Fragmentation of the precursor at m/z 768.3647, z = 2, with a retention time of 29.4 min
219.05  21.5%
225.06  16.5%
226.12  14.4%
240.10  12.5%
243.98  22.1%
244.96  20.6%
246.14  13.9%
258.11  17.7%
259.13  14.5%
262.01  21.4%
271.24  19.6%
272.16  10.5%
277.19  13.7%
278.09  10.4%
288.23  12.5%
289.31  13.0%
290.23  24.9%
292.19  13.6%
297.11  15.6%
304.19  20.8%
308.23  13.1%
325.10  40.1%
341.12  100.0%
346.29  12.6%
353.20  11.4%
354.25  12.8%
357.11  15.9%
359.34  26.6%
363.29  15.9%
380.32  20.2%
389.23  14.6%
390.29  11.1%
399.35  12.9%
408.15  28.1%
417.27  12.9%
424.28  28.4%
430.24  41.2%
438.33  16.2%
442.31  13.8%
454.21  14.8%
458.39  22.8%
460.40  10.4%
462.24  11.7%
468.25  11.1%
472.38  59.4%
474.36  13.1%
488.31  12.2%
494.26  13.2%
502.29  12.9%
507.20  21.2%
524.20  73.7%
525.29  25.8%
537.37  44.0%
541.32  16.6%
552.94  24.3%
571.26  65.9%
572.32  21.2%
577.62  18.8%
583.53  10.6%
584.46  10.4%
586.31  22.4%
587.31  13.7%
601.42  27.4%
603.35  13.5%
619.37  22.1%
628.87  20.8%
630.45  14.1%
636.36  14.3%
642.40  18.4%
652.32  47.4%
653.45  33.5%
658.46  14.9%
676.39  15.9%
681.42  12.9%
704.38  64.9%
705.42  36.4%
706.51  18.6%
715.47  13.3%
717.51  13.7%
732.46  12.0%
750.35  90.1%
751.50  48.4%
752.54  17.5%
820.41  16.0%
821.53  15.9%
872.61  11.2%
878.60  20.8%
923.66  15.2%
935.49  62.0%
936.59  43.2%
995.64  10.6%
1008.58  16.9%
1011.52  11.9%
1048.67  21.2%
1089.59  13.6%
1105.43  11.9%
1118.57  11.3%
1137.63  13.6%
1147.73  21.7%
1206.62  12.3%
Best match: M(ox)AAVVLGGDTM(ox)GPER
P(correct): 0.90
Mods: oxidation on M1 and oxidation on M11
Calculated monoisotopic mass: 1534.7120 Da
Intensity explained: 16%
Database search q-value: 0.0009
Species: Mus musculus
Observed mass: 1534.715 Da
Residues whose order the peaks leave open: M1-A2, D9-M11, G12-P13, E14-R15
Explained peaks: 935.49 y(9)+ | 936.59 y(9)+ isotope | 601.42 b(6)+ | 290.23 b(3)+ | 458.39 y(4)+ | 1147.73 y(11)+ | 219.05 b(2)+ | 1048.67 y(10)+ | 878.60 y(8)+ | 304.19 y(2)+ | 658.46 b(7)+ | 389.23 b(4)+ | 715.47 b(8)+ | 488.31 b(5)+ | 583.53 b(6)-H2O+ | 460.40 a(5)+

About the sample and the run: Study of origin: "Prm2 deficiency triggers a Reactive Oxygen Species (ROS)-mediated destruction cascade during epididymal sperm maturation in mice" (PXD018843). The sample under study is from Mus musculus. Proteins were subjected to digestion with trypsin. Instrument: LTQ Orbitrap Elite; fragmentation: CID. Low-resolution MS/MS; allow 0.5 m/z on fragment masses.